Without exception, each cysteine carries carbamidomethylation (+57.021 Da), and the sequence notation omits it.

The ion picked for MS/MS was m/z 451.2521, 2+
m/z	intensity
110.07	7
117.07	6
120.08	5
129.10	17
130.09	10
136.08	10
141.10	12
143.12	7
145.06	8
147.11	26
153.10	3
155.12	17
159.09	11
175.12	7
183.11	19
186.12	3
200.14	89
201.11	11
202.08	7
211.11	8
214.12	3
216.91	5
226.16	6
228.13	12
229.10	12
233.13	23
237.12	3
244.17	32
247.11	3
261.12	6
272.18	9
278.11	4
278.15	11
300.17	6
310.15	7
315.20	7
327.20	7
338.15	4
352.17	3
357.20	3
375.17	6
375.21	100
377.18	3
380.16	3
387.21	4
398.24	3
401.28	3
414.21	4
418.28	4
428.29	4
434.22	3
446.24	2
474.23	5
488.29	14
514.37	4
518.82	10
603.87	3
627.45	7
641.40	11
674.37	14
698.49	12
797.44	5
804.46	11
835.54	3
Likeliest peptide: NIWIPMK 98%
Elemental formula: C43H68N10O9S | Calculated monoisotopic mass: 900.4891 Da | Precursor error: +0.6 ppm | Share of listed intensity explained: 53% | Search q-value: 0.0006 | Source protein: ATP synthase F(0) complex subunit j, mitochondrial (ATP5MJ, P56378) | Protein's organism: Homo sapiens | Neutral mass: 900.490 Da | Order not shown by the fragments: N1-I2
What each peak is:
110.07	7	?
117.07	6	?
120.08	5	?
129.10	17	y1-H2O
130.09	10	y1-NH3
136.08	10	?
141.10	12	?
143.12	7	?
145.06	8	?
147.11	26	y1
153.10	3	?
155.12	17	?
159.09	11	imm(W)
175.12	7	?
183.11	19	?
186.12	3	?
200.14	89	a2
201.11	11	int(PM-CO)
202.08	7	?
211.11	8	b2-NH3
214.12	3	?
216.91	5	?
226.16	6	?
228.13	12	b2
229.10	12	int(PM)
233.13	23	?
237.12	3	?
244.17	32	?
247.11	3	?
261.12	6	y2-NH3
272.18	9	int(IW-CO)
278.11	4	?
278.15	11	y2
300.17	6	int(IW)
310.15	7	?
315.20	7	?
327.20	7	?
338.15	4	?
352.17	3	?
357.20	3	y3-H2O
375.17	6	?
375.21	100	y3
377.18	3	?
380.16	3	?
387.21	4	?
398.24	3	?
401.28	3	?
414.21	4	b3
418.28	4	?
428.29	4	?
434.22	3	?
446.24	2	?
474.23	5	?
488.29	14	y4
514.37	4	?
518.82	10	?
603.87	3	?
627.45	7	?
641.40	11	?
674.37	14	y5
698.49	12	?
797.44	5	?
804.46	11	?
835.54	3	?

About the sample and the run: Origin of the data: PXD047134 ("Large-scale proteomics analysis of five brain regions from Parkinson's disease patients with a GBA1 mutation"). The specimen is from Homo sapiens. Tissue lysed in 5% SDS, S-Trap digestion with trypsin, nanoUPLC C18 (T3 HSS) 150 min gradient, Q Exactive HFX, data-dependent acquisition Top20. Conditions of this sample: material: brain tissue; clinical group: idiopathic Parkinson's disease. Cleavage enzyme: trypsin. For these spectra the fragmentation method was HCD.